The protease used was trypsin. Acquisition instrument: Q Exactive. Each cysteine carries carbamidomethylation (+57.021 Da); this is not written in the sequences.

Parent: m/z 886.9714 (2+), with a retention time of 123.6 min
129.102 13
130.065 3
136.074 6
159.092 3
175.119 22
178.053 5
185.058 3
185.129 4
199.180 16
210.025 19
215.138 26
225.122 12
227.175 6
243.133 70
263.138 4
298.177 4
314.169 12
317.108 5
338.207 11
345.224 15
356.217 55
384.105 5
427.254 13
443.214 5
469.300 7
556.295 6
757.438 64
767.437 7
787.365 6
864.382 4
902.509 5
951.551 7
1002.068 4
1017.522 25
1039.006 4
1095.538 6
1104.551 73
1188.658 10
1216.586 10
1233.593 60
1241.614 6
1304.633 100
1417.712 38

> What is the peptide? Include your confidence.
ELIIAESEMPALMGLR, 0.99

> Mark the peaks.
175.119 -> y1; 185.129 -> internal IA; 199.180 -> internal LI-CO; 215.138 -> a2; 225.122 -> b2-H2O; 227.175 -> internal LI; 243.133 -> b2; 314.169 -> internal IAE; 338.207 -> b3-H2O; 345.224 -> y3; 356.217 -> b3; 427.254 -> internal IIAE; 469.300 -> b4; 757.438 -> y7; 1017.522 -> y9; 1095.538 -> b10-H2O; 1104.551 -> y10; 1233.593 -> y11; 1304.633 -> y12; 1417.712 -> y13

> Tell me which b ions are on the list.
b2, b3 and b4.

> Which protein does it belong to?
Adenosylhomocysteinase (ahcY, Q9I685), residues 27 to 42.